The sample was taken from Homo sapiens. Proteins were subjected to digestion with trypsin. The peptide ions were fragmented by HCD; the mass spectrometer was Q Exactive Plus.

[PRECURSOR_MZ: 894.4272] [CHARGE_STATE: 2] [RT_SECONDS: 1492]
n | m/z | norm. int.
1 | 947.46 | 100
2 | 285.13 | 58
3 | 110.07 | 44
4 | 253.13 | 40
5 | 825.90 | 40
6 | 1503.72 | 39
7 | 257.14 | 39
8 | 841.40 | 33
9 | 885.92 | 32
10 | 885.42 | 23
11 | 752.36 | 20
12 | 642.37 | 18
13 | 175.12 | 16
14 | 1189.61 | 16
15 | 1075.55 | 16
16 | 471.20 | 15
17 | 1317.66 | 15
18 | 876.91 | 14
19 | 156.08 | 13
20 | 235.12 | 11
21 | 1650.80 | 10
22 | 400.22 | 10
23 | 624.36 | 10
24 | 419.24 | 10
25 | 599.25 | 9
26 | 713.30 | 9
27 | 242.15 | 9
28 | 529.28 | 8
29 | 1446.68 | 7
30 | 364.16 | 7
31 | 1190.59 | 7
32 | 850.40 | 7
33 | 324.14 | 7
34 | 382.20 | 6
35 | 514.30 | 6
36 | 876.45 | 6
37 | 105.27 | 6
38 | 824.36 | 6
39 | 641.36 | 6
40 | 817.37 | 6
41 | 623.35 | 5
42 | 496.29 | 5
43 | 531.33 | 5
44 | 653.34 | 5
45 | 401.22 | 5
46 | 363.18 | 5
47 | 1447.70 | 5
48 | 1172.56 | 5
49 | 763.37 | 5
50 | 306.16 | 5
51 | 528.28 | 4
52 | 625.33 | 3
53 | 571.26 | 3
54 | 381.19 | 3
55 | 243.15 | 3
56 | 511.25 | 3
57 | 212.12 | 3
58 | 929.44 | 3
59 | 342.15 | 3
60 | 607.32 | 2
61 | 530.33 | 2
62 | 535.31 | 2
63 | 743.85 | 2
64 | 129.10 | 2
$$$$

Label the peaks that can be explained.
- 110.07: imm. H
- 175.12: y1
- 257.14: a2
- 285.13: b2
- 306.16: y2
- 324.14: b3-H2O
- 342.15: b3
- 400.22: KPSS internal
- 419.24: y3
- 471.20: b4
- 529.28: y9-H2O++
- 571.26: a5
- 599.25: b5
- 713.30: b6
- 743.85: y13-NH3++
- 752.36: y13++
- 763.37: y6
- 817.37: y14-NH3++
- 824.36: b7-NH3
- 825.90: y14++
- 841.40: b7
- 850.40: y7
- 885.42: parent-H2O++
- 885.92: parent-NH3++
- 929.44: y8-H2O
- 947.46: y8
- 1075.55: y9
- 1172.56: y10-NH3
- 1189.61: y10
- 1317.66: y11
- 1446.68: y12
- 1503.72: y13
- 1650.80: y14

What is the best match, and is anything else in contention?
HFGEQNKPSSQEIMR
P(correct): 99%
Other possibilities: none found

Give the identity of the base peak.
The ion y8 gives the peak at m/z 947.46; it corresponds to the last 8 residues (PSSQEIMR), charge 1+.

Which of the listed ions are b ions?
b2, b3, b4, b5, b6 and b7.

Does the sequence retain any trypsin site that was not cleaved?
No, none.